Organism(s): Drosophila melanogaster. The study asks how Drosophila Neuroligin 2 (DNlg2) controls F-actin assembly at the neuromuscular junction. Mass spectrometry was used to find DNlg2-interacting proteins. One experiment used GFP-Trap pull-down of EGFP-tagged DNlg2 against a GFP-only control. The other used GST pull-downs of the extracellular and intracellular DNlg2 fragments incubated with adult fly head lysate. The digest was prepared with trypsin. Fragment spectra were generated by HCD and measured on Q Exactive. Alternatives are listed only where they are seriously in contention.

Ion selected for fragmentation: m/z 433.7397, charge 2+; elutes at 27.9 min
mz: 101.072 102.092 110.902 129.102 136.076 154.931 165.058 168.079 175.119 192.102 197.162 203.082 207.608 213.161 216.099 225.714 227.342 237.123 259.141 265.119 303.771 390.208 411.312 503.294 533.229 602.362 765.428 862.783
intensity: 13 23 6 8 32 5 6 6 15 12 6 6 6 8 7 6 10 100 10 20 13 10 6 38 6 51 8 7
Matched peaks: a2+ 237.12 | y5+ 602.36 | y4+ 503.29 | imm. Y 136.08 | b2+ 265.12 | y1+ 175.12 | y3+ 390.21 | y2-NH3+ 259.14 | y6+ 765.43 | int VI 213.16 | int NT 216.10
Call: TYVINTR
Confidence: 99%
Bonds covered: 5 of 6
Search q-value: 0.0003
Protein: Ryanodine receptor (RyR, Q24498)
Species: Drosophila melanogaster
Precursor neutral mass: 865.465 Da